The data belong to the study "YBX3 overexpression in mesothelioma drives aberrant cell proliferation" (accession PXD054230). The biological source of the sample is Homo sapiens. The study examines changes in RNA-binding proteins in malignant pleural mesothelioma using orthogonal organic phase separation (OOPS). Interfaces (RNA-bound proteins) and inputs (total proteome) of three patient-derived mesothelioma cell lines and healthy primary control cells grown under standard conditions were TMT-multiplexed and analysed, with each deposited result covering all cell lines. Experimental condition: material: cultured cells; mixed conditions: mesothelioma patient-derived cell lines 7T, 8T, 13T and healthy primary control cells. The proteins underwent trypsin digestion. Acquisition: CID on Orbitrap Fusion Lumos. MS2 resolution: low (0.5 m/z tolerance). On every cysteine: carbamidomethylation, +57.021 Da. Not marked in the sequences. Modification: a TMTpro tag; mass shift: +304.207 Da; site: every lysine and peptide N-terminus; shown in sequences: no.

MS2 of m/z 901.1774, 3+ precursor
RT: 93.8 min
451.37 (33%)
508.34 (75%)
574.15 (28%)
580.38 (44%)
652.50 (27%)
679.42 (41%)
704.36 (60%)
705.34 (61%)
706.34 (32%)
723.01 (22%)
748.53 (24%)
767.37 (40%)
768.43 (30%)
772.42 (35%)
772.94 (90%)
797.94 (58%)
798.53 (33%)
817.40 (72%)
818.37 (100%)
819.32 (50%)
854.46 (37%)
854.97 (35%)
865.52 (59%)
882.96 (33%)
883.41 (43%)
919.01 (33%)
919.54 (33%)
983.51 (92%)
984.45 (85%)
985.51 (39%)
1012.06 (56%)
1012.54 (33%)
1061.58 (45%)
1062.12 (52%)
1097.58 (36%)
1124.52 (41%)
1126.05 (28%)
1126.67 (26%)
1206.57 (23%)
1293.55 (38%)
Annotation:
m/z 451.37: y1
m/z 580.38: y2
m/z 679.42: y3
m/z 865.52: y5
m/z 1206.57: y8
m/z 748.53: b7(2+)
m/z 797.94: b8(2+)
m/z 854.46: b9(2+)
m/z 919.01: b10(2+)
m/z 1012.06: b12(2+)
m/z 1061.58: b13(2+)
m/z 1126.05: b14(2+)
Likeliest peptide: NKEVTWEVLEGEVEK
Match probability: 0.99
Lower-ranked matches: -
Calculated monoisotopic mass: 2700.5156 Da
Error: -1.9 ppm
Intensity explained: 26%
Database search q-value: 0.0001
Protein: Lupus La protein (SSB, P05455)
Position in protein: 298-312
Neutral mass: 2700.510 Da
Stretches of unproven order: N1-E7, G11-E12